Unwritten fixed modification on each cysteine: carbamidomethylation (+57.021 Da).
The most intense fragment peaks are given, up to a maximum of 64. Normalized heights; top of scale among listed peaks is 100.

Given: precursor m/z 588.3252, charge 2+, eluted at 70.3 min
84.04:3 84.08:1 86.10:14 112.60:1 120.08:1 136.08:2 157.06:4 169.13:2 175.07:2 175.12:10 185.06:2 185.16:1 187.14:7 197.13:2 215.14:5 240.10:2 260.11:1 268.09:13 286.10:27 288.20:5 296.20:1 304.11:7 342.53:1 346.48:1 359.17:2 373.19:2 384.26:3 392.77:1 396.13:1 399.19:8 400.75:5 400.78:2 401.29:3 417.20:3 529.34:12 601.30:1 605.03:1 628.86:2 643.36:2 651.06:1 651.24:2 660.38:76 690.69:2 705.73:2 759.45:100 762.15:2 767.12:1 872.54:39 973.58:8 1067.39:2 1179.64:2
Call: DSTLVMQLLR (0.99)
Theoretical neutral mass: 1174.6380 Da
Mass error: -1.8 ppm
Matched intensity: 86%
Protein match: 14-3-3 protein, putative (G4LWW0)
Species: Schistosoma mansoni
Peak assignments:
* 175.12 = y1
* 288.20 = y2
* 401.29 = y3
* 529.34 = y4
* 660.38 = y5
* 759.45 = y6
* 872.54 = y7
* 973.58 = y8
* 304.11 = b3
* 417.20 = b4
* 384.26 = y3-NH3
* 643.36 = y5-NH3
* 185.06 = b2-H2O
* 286.10 = b3-H2O
* 399.19 = b4-H2O
* 175.07 = a2
* 187.14 = TL-CO internal
* 197.13 = TL-H2O internal
* 215.14 = TL internal
* 260.11 = MQ internal
* 359.17 = VMQ internal
* 373.19 = MQL internal
* 84.04 = imm. Q-NH3
* 86.10 = imm. L/I

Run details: The sample derives from Schistosoma mansoni. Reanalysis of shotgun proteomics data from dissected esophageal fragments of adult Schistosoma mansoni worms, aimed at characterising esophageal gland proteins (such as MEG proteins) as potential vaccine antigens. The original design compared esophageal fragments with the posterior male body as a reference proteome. Experimental condition: material: esophageal fragment of adult worm; time: adult, 45 days after mouse infection. Digested with trypsin. Source instrument: Q Exactive HF.